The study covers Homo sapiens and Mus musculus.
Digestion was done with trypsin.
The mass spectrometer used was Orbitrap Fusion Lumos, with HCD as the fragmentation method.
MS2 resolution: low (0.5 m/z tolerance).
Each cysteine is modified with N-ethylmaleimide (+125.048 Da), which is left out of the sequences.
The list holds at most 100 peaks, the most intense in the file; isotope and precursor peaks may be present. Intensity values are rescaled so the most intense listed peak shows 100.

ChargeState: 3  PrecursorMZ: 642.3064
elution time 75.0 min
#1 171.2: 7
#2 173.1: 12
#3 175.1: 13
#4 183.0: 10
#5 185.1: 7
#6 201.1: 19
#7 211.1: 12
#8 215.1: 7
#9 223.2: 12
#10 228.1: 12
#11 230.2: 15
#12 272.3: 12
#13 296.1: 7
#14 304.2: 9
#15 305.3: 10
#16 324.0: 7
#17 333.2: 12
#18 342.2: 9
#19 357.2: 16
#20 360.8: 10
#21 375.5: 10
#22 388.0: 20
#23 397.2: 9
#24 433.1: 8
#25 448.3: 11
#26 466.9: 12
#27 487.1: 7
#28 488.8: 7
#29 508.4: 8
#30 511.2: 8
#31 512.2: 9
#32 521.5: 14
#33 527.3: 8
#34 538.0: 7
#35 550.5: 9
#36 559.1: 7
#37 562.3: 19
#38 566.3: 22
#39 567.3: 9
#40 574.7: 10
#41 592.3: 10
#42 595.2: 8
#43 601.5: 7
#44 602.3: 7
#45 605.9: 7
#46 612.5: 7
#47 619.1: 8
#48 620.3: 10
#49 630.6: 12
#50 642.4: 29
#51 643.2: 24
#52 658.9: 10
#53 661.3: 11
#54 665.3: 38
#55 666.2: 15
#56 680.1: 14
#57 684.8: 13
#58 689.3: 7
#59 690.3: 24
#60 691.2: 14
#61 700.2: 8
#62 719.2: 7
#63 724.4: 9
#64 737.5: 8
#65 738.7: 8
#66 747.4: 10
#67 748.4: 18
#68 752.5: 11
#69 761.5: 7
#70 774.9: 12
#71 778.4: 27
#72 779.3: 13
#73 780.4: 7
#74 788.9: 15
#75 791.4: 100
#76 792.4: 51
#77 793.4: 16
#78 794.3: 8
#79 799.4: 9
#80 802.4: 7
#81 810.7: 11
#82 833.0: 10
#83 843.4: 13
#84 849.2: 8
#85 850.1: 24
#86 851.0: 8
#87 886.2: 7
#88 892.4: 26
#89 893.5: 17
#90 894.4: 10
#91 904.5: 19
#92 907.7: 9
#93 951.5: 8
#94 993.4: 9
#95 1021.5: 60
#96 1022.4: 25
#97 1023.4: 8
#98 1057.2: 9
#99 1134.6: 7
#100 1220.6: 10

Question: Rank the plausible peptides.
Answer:
  CTHVVINEITQEEER (prob. 0.99)

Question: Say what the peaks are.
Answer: 175.1 (y1), 304.2 (y2), 433.1 (y3), 562.3 (y4), 690.3 (y5), 791.4 (y6), 904.5 (y7), 574.7 (y9++), 849.2 (y14++), 566.3 (b4), 665.3 (b5), 333.2 (b5++), 778.4 (b6), 892.4 (b7), 1021.5 (b8), 511.2 (b8++), 1134.6 (b9), 802.4 (b13-H2O++), 201.1 (a1), 567.3 (b4 iso1), 666.2 (b5 iso1), 691.2 (y5 iso1), 779.3 (b6 iso1), 792.4 (y6 iso1), 893.5 (b7 iso1), 1022.4 (b8 iso1)

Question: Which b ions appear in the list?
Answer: b4, b5, b6, b7, b8 and b9.

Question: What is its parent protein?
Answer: Anoctamin-6 (ANO6, Q4KMQ2, Homo sapiens), residues 426 to 440.

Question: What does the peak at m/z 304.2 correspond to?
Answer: The signal at m/z 304.2 is annotated y2: the last 2 residues (ER), charge 1+.

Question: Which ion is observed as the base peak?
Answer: It is y6 at m/z 791.4: the last 6 residues (TQEEER), charge 1+.